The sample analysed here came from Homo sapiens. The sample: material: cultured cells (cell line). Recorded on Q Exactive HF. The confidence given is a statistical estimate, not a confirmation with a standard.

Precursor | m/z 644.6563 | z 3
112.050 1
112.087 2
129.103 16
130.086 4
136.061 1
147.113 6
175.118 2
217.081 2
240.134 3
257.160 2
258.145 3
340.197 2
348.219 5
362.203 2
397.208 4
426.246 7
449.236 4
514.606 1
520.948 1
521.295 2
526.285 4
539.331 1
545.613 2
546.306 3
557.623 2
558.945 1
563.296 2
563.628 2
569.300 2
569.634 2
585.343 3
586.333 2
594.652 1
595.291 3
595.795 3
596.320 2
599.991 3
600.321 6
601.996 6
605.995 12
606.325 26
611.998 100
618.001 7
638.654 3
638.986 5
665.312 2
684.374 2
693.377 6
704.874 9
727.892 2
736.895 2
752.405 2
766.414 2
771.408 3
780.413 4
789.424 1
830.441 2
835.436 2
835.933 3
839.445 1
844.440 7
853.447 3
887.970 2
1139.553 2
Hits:
1. RLSS(ph)LRASTSKSESSQK 80%
2. RLS(ph)SLRASTSKSESSQK 20%
From protein: Small ribosomal subunit protein eS6 (RPS6, P62753); Residues: 233-249; Organism: Homo sapiens; Neutral mass: 1930.947 Da
What each peak is (top candidate): 611.998 prec-H3PO4+++, 129.103 y1-H2O, 704.874 y13++, 426.246 b4-H3PO4, 844.440 b16-H3PO4++, 147.113 y1, 693.377 b13-H3PO4++, 638.986 prec-NH3+++, 348.219 b6-H3PO4++, 397.208 b6++, 449.236 y4, 780.413 b15-H3PO4++, 130.086 y1-NH3, 638.654 prec-H2O+++, 585.343 b11-H3PO4++, 258.145 y2-NH3, 1139.553 b10, 362.203 y3, 665.312 y6, 736.895 b14-H3PO4++, 257.160 y2-H2O, 217.081 internal SE, 340.197 b3-NH3, 521.295 b10-H3PO4++, 112.087 imm(R-NH3), 539.331 b5-H3PO4, 839.445 y16-H3PO4++